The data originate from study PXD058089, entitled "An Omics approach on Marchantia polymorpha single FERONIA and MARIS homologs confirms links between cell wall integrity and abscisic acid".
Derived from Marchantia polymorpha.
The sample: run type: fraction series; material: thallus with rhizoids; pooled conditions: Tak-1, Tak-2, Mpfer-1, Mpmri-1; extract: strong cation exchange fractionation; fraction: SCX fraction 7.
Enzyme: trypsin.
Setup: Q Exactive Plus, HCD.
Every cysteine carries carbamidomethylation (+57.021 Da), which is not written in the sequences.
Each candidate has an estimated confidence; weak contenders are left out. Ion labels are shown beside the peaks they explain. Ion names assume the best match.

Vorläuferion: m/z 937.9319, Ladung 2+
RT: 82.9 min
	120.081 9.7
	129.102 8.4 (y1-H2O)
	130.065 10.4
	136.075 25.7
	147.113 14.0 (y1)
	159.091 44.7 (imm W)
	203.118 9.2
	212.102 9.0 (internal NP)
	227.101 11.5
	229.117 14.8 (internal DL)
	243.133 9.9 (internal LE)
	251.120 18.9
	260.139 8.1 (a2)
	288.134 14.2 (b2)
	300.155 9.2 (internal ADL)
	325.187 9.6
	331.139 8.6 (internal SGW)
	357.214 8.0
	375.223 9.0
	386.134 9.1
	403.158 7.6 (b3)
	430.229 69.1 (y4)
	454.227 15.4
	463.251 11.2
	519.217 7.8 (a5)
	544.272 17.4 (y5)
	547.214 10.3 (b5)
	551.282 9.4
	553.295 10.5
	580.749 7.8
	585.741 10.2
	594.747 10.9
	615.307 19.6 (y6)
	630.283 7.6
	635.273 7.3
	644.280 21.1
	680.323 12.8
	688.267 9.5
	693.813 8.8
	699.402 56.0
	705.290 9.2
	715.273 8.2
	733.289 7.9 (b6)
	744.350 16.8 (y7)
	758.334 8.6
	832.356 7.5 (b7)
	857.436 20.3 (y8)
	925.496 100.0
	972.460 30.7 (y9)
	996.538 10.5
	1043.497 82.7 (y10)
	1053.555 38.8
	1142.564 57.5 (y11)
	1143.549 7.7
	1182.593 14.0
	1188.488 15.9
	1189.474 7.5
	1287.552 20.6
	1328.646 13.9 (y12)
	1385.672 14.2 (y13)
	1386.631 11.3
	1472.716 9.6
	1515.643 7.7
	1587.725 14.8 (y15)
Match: WTDSGWVADLEANPGEK
Certainty: confident, 99%
Next best: none
PTMs: none; Elemental formula: C83H119N21O29; Error: +0.5 ppm; Bond coverage: 13 of 16; Observed mass: 1873.849 Da
Further peaks fit a co-eluting peptide: FMSDGKEETYVVELEGAPEPNIEVK/3 at m/z 937.45, with y3 375.223, y6 699.402, y8 925.496, y9 996.538, y10 1053.555, y11 1182.593, b10 1188.488, b11 1287.552, b12 1386.631